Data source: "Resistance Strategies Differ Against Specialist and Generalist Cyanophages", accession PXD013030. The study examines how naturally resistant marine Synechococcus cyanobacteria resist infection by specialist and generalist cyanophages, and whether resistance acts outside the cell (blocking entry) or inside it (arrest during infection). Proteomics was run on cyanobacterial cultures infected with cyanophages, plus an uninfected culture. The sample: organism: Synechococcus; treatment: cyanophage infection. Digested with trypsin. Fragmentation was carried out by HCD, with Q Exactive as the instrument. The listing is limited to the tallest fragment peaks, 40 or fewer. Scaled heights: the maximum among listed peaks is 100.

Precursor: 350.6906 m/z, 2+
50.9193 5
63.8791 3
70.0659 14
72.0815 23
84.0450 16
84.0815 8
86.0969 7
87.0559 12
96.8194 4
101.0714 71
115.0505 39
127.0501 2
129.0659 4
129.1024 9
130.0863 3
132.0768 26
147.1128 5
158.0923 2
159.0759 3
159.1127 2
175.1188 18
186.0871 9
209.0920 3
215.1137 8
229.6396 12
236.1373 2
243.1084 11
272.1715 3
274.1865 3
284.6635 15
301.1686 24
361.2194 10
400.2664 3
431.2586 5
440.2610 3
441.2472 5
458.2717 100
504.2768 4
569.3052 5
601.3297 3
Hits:
* GGQPSVR, 0.99
Modifications: none
Formula: C28H49N11O10
Theoretical neutral mass: 699.3664 Da
Mass error: +0.4 ppm
Explained intensity: 74%
Bond coverage: 5 of 6
Precursor neutral mass: 699.367 Da
Order taken from the database: none
Labelled peaks:
50.9193 5 unassigned
63.8791 3 unassigned
70.0659 14 Imm-P
72.0815 23 Imm-V
84.0450 16 Imm-Q-NH3
84.0815 8 unassigned
86.0969 7 unassigned
87.0559 12 a2
96.8194 4 unassigned
101.0714 71 Imm-Q
115.0505 39 b2
127.0501 2 unassigned
129.0659 4 unassigned
129.1024 9 unassigned
130.0863 3 unassigned
132.0768 26 unassigned
147.1128 5 unassigned
158.0923 2 y1-NH3
159.0759 3 unassigned
159.1127 2 unassigned
175.1188 18 y1
186.0871 9 int GQ
209.0920 3 unassigned
215.1137 8 a3
229.6396 12 y4^2
236.1373 2 unassigned
243.1084 11 b3
272.1715 3 unassigned
274.1865 3 y2
284.6635 15 y5-H2O^2
301.1686 24 unassigned
361.2194 10 y3
400.2664 3 unassigned
431.2586 5 unassigned
440.2610 3 y4-H2O
441.2472 5 y4-NH3
458.2717 100 y4
504.2768 4 unassigned
569.3052 5 y5-NH3
601.3297 3 unassigned